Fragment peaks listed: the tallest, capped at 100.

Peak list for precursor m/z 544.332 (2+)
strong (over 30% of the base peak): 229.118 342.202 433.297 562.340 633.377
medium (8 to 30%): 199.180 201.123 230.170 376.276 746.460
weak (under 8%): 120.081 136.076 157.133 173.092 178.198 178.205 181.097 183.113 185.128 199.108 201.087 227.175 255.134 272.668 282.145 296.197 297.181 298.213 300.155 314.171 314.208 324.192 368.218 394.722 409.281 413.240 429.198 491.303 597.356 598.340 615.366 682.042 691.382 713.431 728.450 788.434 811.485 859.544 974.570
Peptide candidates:
1. IDLLAEGK[+229.1629] [99%]
Modified residues: a TMT 6/10/11-plex tag on K8; Calculated monoisotopic mass: 1086.6488 Da; Intensity explained: 88%; Cleavages seen: 7 of 7; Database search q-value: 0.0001; From protein: Selenocysteine-specific elongation factor (Eefsec, Q9JHW4); Protein positions: 134-141; Measured neutral mass: 1086.649 Da
Peak labels:
ion	m/z
LA-CO internal	157.133
AE-CO internal	173.092
LA internal	185.128
LL-CO internal	199.180
AE internal	201.087
a2	201.123
LL internal	227.175
b2	229.118
cleaved tag	230.170
LLA internal	298.213
LAE internal	314.171
a3	314.208
b3-H2O	324.192
b3	342.202
y1	376.276
DLLA internal	413.240
y2	433.297
y3	562.340
y4-H2O	615.366
y4	633.377
y5-H2O	728.450
y5	746.460
y6	859.544
y7	974.570

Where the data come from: The sample was obtained from Mus musculus. Sample details: run type: fraction series; material: liver; genotype: Hlcs floxed; time: 24 h fasted; tmt mix: eGFP-injected control and iCre-injected Hlcs liver knockout; fraction: 17. Peptides were generated by digestion with trypsin. Measured on Orbitrap Fusion Lumos (HCD).